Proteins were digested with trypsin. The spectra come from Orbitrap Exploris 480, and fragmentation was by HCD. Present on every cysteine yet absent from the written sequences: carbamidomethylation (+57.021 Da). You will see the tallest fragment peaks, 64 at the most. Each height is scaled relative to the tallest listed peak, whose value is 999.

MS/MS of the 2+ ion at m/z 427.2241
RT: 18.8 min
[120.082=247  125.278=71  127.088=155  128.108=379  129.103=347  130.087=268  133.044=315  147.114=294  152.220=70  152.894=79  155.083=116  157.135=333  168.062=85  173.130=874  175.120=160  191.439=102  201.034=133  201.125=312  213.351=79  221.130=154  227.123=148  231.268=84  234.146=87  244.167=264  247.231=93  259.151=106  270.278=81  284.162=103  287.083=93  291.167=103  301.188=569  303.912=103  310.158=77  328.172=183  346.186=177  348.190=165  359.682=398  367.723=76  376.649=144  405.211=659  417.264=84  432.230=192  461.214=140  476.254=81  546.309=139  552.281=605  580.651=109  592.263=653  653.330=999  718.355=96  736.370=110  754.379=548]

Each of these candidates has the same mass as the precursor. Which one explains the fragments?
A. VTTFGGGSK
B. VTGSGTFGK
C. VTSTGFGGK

(A)
Matched b and y ions stand at 9 for A, 4 for B and 4 for C.

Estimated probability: 99%
Ions assigned: 120.08 = imm(F); 129.10 = y_1-H2O; 130.09 = y_1-NH3; 147.11 = y_1; 173.13 = a_2; 201.13 = b_2; 234.15 = y_2; 284.16 = b_3-H2O; 291.17 = y_3; 348.19 = y_4; 405.21 = y_5; 552.28 = y_6; 653.33 = y_7; 736.37 = y_8-H2O; 754.38 = y_8